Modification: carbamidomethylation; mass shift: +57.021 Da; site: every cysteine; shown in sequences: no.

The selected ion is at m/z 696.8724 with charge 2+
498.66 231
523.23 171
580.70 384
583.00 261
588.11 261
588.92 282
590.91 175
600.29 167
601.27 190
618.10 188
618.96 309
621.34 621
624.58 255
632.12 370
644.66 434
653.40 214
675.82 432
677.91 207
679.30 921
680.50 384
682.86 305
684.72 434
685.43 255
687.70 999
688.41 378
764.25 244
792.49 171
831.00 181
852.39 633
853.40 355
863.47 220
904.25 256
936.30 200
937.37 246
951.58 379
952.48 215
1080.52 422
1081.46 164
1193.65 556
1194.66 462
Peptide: AKIEVGDEIGSFK
ID confidence: 0.90
Lower-ranked matches: nothing close
Precursor mass error: +0.4 ppm
Bond coverage: 4 of 12
Precursor neutral mass: 1391.730 Da
Order taken from the database: A1-K2, G6-K13
Annotated peaks:
523.23 → b5-18
685.43 → a7
687.70 → parent-18^2+
852.39 → y8
853.40 → y8 M+1
951.58 → y9
952.48 → y9 M+1
1080.52 → y10
1081.46 → y10 M+1
1193.65 → y11
1194.66 → y11 M+1

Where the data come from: Sample origin: Ceratopteris richardii. Recorded for this sample: run type: fraction series; material: frond extract; extract: native extract, size exclusion chromatography. Protease for the digest: trypsin. The data come from Orbitrap Fusion. Expect fragment mass errors of up to 0.5 m/z.